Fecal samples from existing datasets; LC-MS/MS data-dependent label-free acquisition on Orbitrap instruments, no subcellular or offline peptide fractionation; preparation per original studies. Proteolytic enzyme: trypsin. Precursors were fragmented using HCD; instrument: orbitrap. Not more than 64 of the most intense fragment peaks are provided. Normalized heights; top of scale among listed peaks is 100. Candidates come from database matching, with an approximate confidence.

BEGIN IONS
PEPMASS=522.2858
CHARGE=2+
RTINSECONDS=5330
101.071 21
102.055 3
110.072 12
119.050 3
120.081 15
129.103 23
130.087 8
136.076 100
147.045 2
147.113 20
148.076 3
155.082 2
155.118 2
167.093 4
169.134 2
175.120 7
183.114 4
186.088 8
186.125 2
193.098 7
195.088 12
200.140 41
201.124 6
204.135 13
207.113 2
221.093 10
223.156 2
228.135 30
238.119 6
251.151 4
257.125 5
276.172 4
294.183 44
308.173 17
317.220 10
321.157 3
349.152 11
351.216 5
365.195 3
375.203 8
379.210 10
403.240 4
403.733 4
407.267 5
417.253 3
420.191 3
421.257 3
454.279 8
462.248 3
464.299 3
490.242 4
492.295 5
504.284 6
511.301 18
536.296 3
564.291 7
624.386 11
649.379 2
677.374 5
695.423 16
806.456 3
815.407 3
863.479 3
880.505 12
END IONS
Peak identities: y1 +K (147.11); y2 +G (204.14); y3 +I (317.22); y4 +H (454.28); y5 +G (511.30); y6 +I (624.39); y7 +A (695.42); y9 +GQ (880.51); b2 +YG (221.09); b3 +Q (349.15); b4 +A (420.19); y1-H2O (129.10); y1-NH3 (130.09); y2-H2O (186.13); y8-NH3 (806.46); y8-NH3^2+ (403.73); y9-NH3 (863.48); a2 (193.10); a3 (321.16); int(GH-CO) (167.09); int(GQ) (186.09); int(GH) (195.09); int(HI-CO) (223.16); int(HI) (251.15); int(GQA) (257.13); int(IGH) (308.17); int(GHIG) (365.20); int(AIGH) (379.21); int(IGHI) (421.26); imm. Q (101.07); imm. H (110.07); imm. Y (136.08)
Top candidate: YGQAIGHIGK
Confidence: 99%
Chemical formula: C47H74N14O13 | Calculated monoisotopic mass: 1042.5560 Da | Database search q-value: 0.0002 | Neutral mass: 1042.557 Da | Residues whose order the peaks leave open: none